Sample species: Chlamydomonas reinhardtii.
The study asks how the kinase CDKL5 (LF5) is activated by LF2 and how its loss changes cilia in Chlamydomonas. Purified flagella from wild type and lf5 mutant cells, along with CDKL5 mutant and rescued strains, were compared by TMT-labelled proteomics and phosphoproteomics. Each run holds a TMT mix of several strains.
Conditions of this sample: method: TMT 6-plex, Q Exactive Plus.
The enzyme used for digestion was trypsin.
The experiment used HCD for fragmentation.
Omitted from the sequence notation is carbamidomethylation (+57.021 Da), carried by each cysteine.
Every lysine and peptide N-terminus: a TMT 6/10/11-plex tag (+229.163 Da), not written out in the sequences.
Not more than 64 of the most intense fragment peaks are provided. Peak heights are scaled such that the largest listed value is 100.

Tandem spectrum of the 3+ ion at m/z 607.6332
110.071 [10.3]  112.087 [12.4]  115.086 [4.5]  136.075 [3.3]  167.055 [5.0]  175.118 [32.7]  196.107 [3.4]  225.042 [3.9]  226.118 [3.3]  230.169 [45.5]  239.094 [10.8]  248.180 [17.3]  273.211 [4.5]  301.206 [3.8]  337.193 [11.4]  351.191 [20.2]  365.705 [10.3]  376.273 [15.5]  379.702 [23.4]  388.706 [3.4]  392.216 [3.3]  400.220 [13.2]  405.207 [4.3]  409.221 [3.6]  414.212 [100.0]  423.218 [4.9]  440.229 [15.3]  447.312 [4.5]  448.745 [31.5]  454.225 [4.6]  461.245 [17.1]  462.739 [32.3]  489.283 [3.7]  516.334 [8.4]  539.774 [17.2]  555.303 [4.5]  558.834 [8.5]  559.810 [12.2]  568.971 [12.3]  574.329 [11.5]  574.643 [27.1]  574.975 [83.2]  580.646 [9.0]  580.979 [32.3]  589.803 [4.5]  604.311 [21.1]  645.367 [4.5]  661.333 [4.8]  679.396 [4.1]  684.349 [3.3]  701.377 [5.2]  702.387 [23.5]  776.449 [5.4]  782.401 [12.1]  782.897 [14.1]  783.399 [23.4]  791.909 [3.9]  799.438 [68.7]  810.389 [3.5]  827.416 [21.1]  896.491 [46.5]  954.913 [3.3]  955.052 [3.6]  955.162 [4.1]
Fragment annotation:
- b6-H3PO4 2+, 414.212
- p-H3PO4 3+, 574.975
- y9, 799.438
- y10, 896.491
- tag ion, 230.169
- y1, 175.118
- b7-H3PO4 2+, 462.739
- y10 2+, 448.745
- y8, 702.387
- b5 2+, 379.702
- b6-H3PO4, 827.416
- b4 2+, 351.191
- b9-H3PO4 2+, 539.774
- y5, 461.245
- y9 2+, 400.220
- immonium R-NH3, 112.087
- y6, 574.329
- b4, 701.377
- y7, 645.367
- b3-NH3, 555.303
- PGA internal, 226.118
- b4-NH3, 684.349
Best match: REGEGS(+79.97)PPGALGGATR
Estimated probability: 0.99
Molecular formula: C69[13C]4H123N23[15N]O28P
Theoretical neutral mass: 1819.8781 Da
Mass error: -0.2 ppm
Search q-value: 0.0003
Protein's organism: Chlamydomonas reinhardtii
Precursor neutral mass: 1819.878 Da
Residues the ladder does not order: R1-E4, G12-T15